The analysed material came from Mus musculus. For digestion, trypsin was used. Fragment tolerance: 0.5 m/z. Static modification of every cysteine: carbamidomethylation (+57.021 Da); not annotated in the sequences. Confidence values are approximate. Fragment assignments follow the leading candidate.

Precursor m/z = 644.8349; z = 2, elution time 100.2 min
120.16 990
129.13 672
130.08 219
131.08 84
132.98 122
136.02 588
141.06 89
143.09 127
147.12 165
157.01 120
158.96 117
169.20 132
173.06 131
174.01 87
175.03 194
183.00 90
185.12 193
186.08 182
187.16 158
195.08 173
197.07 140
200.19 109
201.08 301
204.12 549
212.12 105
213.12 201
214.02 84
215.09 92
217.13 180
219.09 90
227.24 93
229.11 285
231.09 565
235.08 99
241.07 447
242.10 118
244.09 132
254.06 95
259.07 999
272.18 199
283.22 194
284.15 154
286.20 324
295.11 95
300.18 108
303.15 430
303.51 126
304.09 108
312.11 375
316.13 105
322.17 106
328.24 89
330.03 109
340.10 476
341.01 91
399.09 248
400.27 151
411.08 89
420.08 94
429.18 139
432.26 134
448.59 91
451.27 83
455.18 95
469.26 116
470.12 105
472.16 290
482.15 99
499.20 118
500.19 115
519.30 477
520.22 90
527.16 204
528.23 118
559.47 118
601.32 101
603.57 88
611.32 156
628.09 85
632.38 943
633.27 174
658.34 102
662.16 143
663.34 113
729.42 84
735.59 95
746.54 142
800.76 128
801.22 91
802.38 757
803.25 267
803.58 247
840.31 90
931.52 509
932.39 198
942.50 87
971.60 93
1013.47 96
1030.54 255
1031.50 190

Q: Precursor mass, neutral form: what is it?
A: First m/z − 1.00728, then × 2: 1287.655 Da.

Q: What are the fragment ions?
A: 147.12 y_1 +K; 204.12 y_2 +G; 303.15 y_3 +V; 432.26 y_4 +E; 519.30 y_5 +S; 632.38 y_6 +L; 802.38 y_8 +GI; 931.52 y_9 +E; 1030.54 y_10 +V; 259.07 b_2 +EE; 129.13 y_1-H2O; 286.20 y_3-NH3; 241.07 b_2-H2O; 340.10 b_3-H2O; 469.26 b_4-H2O; 231.09 a_2; 520.22 y_5 isotope; 633.27 y_6 isotope; 803.25 y_8 isotope; 932.39 y_9 isotope; 1031.50 y_10 isotope

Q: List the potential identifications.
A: EEVEGILSEVGK
Probability correct: 0.99

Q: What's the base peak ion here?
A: For m/z 259.07, the assignment is b_2: the first 2 residues (EE), charge 1+.

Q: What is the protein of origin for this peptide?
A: Vomeromodulin (Bpifb9a, Q80XI7), residues 539 to 550 (not unique: other genes encoding it, 1).